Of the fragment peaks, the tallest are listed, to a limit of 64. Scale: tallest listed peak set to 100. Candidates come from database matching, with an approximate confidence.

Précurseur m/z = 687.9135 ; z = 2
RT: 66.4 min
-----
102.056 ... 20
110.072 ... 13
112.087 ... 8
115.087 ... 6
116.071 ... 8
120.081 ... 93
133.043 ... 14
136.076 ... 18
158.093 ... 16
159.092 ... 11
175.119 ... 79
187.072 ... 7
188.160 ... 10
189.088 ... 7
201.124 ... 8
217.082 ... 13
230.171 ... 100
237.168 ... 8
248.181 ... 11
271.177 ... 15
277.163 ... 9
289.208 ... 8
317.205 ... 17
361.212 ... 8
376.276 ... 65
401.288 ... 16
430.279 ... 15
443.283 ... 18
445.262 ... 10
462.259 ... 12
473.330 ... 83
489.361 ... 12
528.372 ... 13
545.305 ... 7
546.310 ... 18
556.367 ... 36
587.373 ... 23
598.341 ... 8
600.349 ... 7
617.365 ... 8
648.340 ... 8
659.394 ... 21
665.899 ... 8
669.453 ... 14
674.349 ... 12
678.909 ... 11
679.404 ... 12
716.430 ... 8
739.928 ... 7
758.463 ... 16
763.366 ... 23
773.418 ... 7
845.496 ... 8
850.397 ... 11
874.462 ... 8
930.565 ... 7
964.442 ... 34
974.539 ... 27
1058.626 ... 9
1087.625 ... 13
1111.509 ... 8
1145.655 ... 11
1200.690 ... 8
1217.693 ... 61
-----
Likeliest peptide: [TMT6plex]-SQTLVSEILR
Reliability: confident, 99%
Alternative assignments: nothing close
PTMs: a TMT 6/10/11-plex tag on the N-terminus; Monoisotopic mass: 1373.8081 Da; Precursor error: +3.1 ppm; Backbone bonds with an ion: 9 of 9; Termini: one end was not made by the enzyme; Residues the ladder does not order: none
Identified fragments:
E immonium	102.056
R-NH3 immonium	112.087
y1-NH3	158.093
y1	175.119
tag ion	230.171
y2-NH3	271.177
a1	289.208
b1	317.205
y3	401.288
b2	445.262
b3	546.310
y5	617.365
b4	659.394
precursor-H2O²⁺	678.909
precursor-NH3²⁺	679.404
y6	716.430
b5	758.463
b6	845.496
y8	930.565
b7	974.539
y9	1058.626
b8	1087.625

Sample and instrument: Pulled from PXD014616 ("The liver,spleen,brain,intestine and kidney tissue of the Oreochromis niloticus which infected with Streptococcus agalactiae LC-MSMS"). The sample analysed here came from Oreochromis niloticus niloticus. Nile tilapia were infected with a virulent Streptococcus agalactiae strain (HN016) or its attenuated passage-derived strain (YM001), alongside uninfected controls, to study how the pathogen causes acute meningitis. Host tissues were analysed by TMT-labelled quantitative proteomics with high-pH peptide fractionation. The sample: fraction: 5. Protein digestion was performed with trypsin. Instrument used: Q Exactive. Fragmentation used: HCD.